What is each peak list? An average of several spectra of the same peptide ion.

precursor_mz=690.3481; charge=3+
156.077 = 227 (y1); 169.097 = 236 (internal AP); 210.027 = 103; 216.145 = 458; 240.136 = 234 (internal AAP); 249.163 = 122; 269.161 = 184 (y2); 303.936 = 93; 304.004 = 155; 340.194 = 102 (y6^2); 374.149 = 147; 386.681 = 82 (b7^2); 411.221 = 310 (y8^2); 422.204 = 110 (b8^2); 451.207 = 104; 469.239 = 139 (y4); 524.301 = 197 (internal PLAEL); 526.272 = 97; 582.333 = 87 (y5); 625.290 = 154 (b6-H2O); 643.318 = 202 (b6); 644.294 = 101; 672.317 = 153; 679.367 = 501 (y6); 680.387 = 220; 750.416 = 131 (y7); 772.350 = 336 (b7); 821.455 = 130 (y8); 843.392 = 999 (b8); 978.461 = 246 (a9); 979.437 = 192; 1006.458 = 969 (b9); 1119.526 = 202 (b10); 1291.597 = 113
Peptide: RQVSGDEAYLEAAPLAELH (99%)
Modified residues: none | Formula: C90H141N25O31 | Monoisotopic mass: 2068.0225 Da | Share of listed intensity explained: 74% | Cleavages seen: 12 of 18 | Protein match: Outer membrane protein assembly factor BamC (bamC, P0A903) | Location: 33-51 | Protein's organism: Escherichia coli | Residues the ladder does not order: R1-D6, A16-E17

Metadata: This sample is of Escherichia coli origin. Fragmentation | HCD.